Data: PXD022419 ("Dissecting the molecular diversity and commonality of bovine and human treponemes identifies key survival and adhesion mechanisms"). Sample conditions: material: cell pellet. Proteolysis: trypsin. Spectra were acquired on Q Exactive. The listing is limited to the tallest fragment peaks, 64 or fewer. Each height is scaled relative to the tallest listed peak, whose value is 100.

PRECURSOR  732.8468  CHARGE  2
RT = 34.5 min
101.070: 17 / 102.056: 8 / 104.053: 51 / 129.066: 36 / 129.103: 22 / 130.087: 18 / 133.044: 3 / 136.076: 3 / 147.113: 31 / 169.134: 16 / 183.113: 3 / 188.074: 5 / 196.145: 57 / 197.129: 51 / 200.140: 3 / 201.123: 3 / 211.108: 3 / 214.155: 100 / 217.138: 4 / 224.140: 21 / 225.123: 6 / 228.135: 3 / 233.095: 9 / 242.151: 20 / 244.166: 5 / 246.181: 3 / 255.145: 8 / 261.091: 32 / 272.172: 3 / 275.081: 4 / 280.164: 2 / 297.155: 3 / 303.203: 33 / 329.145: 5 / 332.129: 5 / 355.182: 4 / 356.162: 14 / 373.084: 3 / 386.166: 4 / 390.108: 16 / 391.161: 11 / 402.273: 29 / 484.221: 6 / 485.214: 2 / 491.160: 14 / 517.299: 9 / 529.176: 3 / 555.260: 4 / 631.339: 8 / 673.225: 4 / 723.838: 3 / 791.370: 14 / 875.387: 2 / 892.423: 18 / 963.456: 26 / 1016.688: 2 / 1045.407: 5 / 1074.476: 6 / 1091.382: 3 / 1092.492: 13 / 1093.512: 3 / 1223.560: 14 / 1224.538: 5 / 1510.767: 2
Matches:
1) QIMEATC[+57.0215]NDVGVK | 99%
Molecular formula: C59H101N17O22S2; Monoisotopic mass: 1463.6749 Da; Precursor mass error: +2.9 ppm; Protein: DUF3798 domain-containing protein (HMPREF9195_00036, A0AA87NW78); Neutral mass: 1463.679 Da
Assigned peaks: 101.07 [a1] | 102.06 [imm E] | 104.05 [imm M] | 129.10 [y1-H2O] | 130.09 [y1-NH3] | 133.04 [imm C(cam)] | 147.11 [y1] | 214.16 [a2] | 224.14 [b2-H2O] | 225.12 [b2-NH3] | 233.10 [ME-CO internal] | 242.15 [b2] | 246.18 [y2] | 261.09 [ME internal] | 275.08 [C[+57.0215]N internal] | 303.20 [y3] | 329.15 [NDV internal] | 332.13 [MEA internal] | 355.18 [b3-H2O] | 356.16 [b3-NH3] | 386.17 [NDVG internal] | 390.11 [C[+57.0215]ND internal] | 402.27 [y4] | 484.22 [b4-H2O] | 485.21 [b4-NH3] | 491.16 [TC[+57.0215]ND internal] | 517.30 [y5] | 555.26 [b5-H2O] | 631.34 [y6] | 723.84 [precursor-H2O^2+] | 791.37 [y7] | 875.39 [y8-NH3] | 892.42 [y8] | 963.46 [y9] | 1045.41 [b9-H2O] | 1074.48 [y10-H2O] | 1092.49 [y10] | 1223.56 [y11]